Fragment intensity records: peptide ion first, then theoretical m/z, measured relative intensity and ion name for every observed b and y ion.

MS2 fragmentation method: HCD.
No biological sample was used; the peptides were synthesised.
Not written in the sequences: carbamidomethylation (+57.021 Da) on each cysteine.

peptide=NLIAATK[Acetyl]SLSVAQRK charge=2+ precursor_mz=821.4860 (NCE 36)
228.134 86 b2
303.214 5 y2
341.218 50 b3
412.255 6 b4
431.272 5 y3
483.293 3 b5
502.310 15 y4
651.380 6 y12^2
688.410 26 y6
707.922 4 y13^2
801.494 18 y7
888.526 51 y8
1058.632 42 y9
1159.679 52 y10
1230.716 66 y11
1301.754 100 y12
1414.838 18 y13

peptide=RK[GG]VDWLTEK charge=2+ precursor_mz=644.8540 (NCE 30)
147.113 58 y1
276.155 41 y2
377.203 67 y3
399.246 6 b2
400.214 5 b5^2
456.756 9 b6^2
490.287 11 y4
507.280 14 b7^2
571.801 7 b8^2
613.342 100 b4
676.366 45 y5
791.393 3 y6
799.421 42 b5
912.505 79 b6
1013.553 43 b7
1142.595 49 b8

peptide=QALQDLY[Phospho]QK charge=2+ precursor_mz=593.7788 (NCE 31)
147.113 20 y1
200.103 27 b2
275.171 19 y2
313.187 34 b3
437.689 7 y6^2
441.246 1 b4
494.231 8 y7^2
518.201 65 y3
631.285 51 y4
746.312 100 y5
874.371 8 y6
987.455 47 y7
1040.445 3 b8
1058.492 12 y8

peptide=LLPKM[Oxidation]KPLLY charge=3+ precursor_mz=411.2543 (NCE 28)
182.081 28 y1
227.175 15 b2
295.165 6 y2
324.228 2 b3
412.757 64 b7^2
452.323 1 b4
454.767 8 y7^2
469.299 6 b8^2
503.294 100 y8^2
505.302 5 y4
559.836 12 y9^2
599.359 2 b5
633.397 2 y5
727.453 5 b6
780.432 8 y6
824.506 25 b7
908.527 4 y7